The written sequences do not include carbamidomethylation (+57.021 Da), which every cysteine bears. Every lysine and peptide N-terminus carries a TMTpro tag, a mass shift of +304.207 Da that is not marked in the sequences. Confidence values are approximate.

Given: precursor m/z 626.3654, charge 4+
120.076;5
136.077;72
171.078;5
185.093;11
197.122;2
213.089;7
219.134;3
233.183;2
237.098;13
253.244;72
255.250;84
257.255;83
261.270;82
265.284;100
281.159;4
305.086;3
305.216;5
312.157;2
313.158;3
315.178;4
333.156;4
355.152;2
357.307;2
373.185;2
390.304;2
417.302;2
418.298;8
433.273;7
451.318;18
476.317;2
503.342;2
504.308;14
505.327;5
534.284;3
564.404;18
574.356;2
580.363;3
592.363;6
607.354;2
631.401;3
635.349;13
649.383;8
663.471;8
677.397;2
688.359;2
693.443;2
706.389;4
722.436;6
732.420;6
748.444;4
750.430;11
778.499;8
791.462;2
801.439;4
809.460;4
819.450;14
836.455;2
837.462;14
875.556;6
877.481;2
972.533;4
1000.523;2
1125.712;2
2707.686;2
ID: QAMLENASDIKLEK
Certainty: 90%
Mods: only the fixed ones
Monoisotopic mass: 2501.4345 Da
Precursor error: -0.8 ppm
Backbone bonds with an ion: 8 of 13
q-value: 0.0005
Stretches of unproven order: N6-K11
Peaks accounted for:
m/z 451.318: y1 +K
m/z 580.363: y2 +E
m/z 693.443: y3 +L
m/z 433.273: b1 +Q
m/z 504.308: b2 +A
m/z 635.349: b3 +M
m/z 748.444: b4 +L
m/z 877.481: b5 +E
m/z 476.317: a2
m/z 607.354: a3
m/z 305.216: tag ion

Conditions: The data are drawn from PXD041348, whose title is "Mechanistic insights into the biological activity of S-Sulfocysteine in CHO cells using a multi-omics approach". Species: Cricetulus griseus. Proteolysis: trypsin. Acquired on timsTOF Pro.